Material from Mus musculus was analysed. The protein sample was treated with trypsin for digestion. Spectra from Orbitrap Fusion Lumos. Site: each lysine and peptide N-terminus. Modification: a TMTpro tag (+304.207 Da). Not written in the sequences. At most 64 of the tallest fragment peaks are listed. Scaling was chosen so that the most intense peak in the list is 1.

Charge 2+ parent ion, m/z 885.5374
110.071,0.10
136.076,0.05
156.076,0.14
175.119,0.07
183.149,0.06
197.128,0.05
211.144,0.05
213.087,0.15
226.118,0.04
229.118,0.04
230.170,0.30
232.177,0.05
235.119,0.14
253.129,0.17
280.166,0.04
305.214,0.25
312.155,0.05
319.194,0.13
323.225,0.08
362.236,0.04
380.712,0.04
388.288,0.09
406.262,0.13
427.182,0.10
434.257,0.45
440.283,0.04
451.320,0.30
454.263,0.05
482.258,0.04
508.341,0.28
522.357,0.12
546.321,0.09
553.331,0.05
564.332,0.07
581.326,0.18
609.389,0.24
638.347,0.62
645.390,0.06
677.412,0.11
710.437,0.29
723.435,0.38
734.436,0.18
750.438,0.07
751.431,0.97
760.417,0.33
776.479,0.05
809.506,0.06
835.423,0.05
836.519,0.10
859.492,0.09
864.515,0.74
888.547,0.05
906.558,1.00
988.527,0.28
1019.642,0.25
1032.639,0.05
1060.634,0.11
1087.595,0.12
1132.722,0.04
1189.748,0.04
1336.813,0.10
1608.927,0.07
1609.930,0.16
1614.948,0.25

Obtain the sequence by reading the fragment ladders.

With a charge of 2+, the precursor at m/z 885.5374 amounts to 1769.060 Da as a neutral molecule.

Start at 19.018 (water plus a proton) and follow the y series from the C-terminus:
y1 451.320: +432.302 = K(+304.21)
y2 508.341: +57.021 = G
y3 609.389: +101.048 = T
y4 710.437: +101.048 = T
y5 809.506: +99.069 = V
y6 906.558: +97.052 = P
y7 1019.642: +113.084 = L/I
y8 1132.722: +113.080 = L/I
y9 1189.748: +57.026 = G
y10 1336.813: +147.065 = F
From the last y ion to the whole peptide (MH+): 433.25 = E with the terminal +304.21

b series from the N-terminal end, starting value H+ (1.007):
b1 434.257: +433.250 = E with the terminal +304.21
b2 581.326: +147.069 = F
b3 638.347: +57.021 = G
b4 751.431: +113.084 = L/I
b5 864.515: +113.084 = L/I
b7 1060.634: +196.119 = possibly P + V (order not shown)

The peptide EFGILPVTTGK is the match, with a theoretical mass of 1769.058 Da. The mass differences alone cannot distinguish L from I.

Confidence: 99%
Peaks accounted for: [(451.320, "y1"), (508.341, "y2"), (609.389, "y3"), (710.437, "y4"), (809.506, "y5"), (906.558, "y6"), (1019.642, "y7"), (1132.722, "y8"), (1189.748, "y9"), (1336.813, "y10"), (434.257, "b1"), (581.326, "b2"), (638.347, "b3"), (751.431, "b4"), (864.515, "b5"), (1060.634, "b7"), (888.547, "y6-H2O"), (406.262, "a1"), (553.331, "a2"), (723.435, "a4"), (836.519, "a5"), (1032.639, "a7"), (183.149, "int LP-CO"), (197.128, "int PV"), (211.144, "int LP"), (305.214, "cleaved tag")]